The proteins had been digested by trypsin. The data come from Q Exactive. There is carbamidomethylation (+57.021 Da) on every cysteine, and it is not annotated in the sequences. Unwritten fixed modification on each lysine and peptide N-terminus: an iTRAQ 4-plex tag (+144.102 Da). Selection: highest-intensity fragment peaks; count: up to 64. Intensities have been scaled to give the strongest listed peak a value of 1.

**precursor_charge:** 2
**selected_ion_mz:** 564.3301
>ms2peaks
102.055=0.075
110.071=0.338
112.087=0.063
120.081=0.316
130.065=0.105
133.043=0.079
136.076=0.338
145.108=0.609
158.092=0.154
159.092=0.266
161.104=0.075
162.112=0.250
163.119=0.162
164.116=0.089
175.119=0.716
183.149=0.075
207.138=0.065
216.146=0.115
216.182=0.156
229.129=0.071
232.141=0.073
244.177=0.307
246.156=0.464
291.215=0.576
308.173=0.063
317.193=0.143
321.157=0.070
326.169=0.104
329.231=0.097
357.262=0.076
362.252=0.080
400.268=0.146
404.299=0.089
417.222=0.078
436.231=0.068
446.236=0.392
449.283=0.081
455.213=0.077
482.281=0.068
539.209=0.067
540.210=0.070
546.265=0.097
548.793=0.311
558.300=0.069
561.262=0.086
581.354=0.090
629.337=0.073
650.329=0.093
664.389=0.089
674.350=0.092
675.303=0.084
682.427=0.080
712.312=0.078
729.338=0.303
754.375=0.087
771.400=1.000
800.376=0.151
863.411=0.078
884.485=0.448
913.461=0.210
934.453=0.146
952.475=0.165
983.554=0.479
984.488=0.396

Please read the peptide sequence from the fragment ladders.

Precursor (2+) at m/z 564.3301: neutral mass 1126.646 Da.

y series, C-terminal residue first, counted from water plus a proton (19.018):
y1 175.119: +156.101 = R
y2 246.156: +71.037 = A
y3 317.193: +71.037 = A
y4 446.236: +129.043 = E
y5 561.262: +115.026 = D
y6 674.350: +113.088 = L/I
y7 771.400: +97.050 = P
y8 884.485: +113.085 = L/I
Delta mass, final y ion to intact peptide (MH+): 243.17 = V with the terminal +144.10

The b series goes from the N-terminus, and its starting value is a proton (1.007):
b1 244.177: +243.170 = V with the terminal +144.10
b2 357.262: +113.085 = L/I
b? 682.427: +325.165 = a gap of unknown composition

Peptide matched to the spectrum: VLPLDEAAR, computed mass 1126.647 Da. These steps cannot tell L from I.

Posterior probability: 99%
Peak assignments:
102.06 imm(E)
112.09 imm(R-NH3)
145.11 tag ion
158.09 y1-NH3
175.12 y1
216.18 a1
229.13 y2-NH3
244.18 b1
246.16 y2
317.19 y3
326.17 PLD internal
357.26 b2
446.24 y4
455.21 PLDE internal
561.26 y5
674.35 y6
682.43 b5
754.38 y7-NH3
771.40 y7
884.49 y8